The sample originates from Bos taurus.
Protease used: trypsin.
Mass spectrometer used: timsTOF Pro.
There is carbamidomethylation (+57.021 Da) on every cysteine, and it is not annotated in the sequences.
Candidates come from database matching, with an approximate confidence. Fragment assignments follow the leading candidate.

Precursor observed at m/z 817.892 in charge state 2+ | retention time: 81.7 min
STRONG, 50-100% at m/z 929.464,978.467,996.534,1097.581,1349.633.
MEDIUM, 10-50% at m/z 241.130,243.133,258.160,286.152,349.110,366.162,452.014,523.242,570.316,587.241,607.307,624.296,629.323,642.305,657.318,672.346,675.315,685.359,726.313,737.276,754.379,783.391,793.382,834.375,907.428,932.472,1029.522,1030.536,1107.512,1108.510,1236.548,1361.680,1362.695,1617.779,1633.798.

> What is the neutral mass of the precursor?
It is 1633.769 Da, since (m/z − 1.00728) × 2 gives that value.

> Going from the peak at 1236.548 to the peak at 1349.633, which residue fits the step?
Gap: 113.085 | Match: leucine or isoleucine (L/I) | Residue mass: 113.084

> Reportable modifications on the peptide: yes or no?
The answer is no.

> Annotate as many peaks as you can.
{"607.307": "y5", "793.382": "y6", "907.428": "y7", "978.467": "y8", "1107.512": "y9", "1236.548": "y10", "1349.633": "y11", "675.315": "y11 2+", "286.152": "b2", "657.318": "b5", "258.160": "a2", "629.323": "a5"}

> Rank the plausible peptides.
WVIEEANWMTLDK - 0.99

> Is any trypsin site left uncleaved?
None present.

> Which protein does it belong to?
Glycine N-methyltransferase (GNMT, A0ABI0P0W8), residues 128 to 140; the same sequence is also encoded elsewhere (other genes: 1).

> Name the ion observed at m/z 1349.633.
The signal at m/z 1349.633 corresponds to y11, namely the last 11 residues (IEEANWMTLDK), charge 1+.